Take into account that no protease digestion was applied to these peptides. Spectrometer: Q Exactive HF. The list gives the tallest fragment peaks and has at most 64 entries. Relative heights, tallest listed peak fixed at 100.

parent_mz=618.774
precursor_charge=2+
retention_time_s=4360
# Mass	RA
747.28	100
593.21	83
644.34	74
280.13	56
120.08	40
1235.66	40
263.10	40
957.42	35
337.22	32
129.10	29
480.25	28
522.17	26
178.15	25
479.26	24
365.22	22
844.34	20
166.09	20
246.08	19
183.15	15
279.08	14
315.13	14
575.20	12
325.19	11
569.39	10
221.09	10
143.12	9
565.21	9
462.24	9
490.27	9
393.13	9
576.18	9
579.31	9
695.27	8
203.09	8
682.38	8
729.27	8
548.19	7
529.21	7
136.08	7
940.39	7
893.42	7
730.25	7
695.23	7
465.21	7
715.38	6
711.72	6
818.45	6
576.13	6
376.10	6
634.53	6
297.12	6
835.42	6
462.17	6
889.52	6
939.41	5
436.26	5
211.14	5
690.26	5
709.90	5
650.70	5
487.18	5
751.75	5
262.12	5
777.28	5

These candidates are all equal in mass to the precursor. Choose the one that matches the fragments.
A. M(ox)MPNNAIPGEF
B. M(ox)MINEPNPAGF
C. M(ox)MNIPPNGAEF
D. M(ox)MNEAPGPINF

D
b and y ion matches: 2 for A, 2 for B, 3 for C and 13 for D.

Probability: 85%
Other contenders: MM(ox)NEAPGPINF, probability 15%
Fragment ions (first sequence):
b7: 747.28
b5: 593.21
y6: 644.34
y2: 280.13
imm. F: 120.08
y2-NH3: 263.10
b9: 957.42
b4: 522.17
int(PGPIN): 479.26
int(PGPI): 365.22
b8: 844.34
y1: 166.09
int(PI-CO): 183.15
b2: 279.08
int(NEA): 315.13
b5-H2O: 575.20
int(PIN): 325.19
a5: 565.21
y4: 490.27
b3: 393.13
b5-NH3: 576.18
b7-H2O: 729.27
b5-CH4SO: 529.21
b9-NH3: 940.39
b9-CH4SO: 893.42
b7-NH3: 730.25
y7: 715.38
b3-NH3: 376.10
int(NEA-H2O): 297.12
b9-H2O: 939.41
int(PI): 211.14
b6: 690.26
y2-H2O: 262.12